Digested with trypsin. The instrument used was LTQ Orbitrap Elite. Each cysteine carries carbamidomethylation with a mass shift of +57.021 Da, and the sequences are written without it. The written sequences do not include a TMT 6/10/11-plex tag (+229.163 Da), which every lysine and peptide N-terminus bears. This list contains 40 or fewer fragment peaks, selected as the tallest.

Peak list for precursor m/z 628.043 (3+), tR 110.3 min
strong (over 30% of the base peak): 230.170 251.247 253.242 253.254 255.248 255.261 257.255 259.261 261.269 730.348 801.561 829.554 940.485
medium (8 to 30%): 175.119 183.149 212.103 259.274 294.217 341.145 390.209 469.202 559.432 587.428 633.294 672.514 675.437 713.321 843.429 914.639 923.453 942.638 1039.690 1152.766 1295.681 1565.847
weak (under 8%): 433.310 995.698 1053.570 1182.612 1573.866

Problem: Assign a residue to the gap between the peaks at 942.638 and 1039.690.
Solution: Subtraction gives 97.052, which matches the residue mass of proline (P) (97.053).

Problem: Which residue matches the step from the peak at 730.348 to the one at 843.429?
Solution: gap=113.081; residue=leucine or isoleucine (L/I); residue mass=113.084

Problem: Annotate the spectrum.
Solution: 175.119 (y_1), 390.209 (y_3), 633.294 (y_5), 730.348 (y_6), 843.429 (y_7), 940.485 (y_8), 1053.570 (y_9), 1182.612 (y_10), 587.428 (b_1), 294.217 (b_1++), 829.554 (b_3), 942.638 (b_4), 1039.690 (b_5), 1152.766 (b_6), 713.321 (y_6-NH3), 923.453 (y_8-NH3), 559.432 (a_1), 672.514 (a_2), 801.561 (a_3), 914.639 (a_4), 212.103 (int PN), 341.145 (int PNE), 469.202 (int PNEQ), 230.170 (intact tag)

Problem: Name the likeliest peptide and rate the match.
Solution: KIEIPLPNEQSR [99%]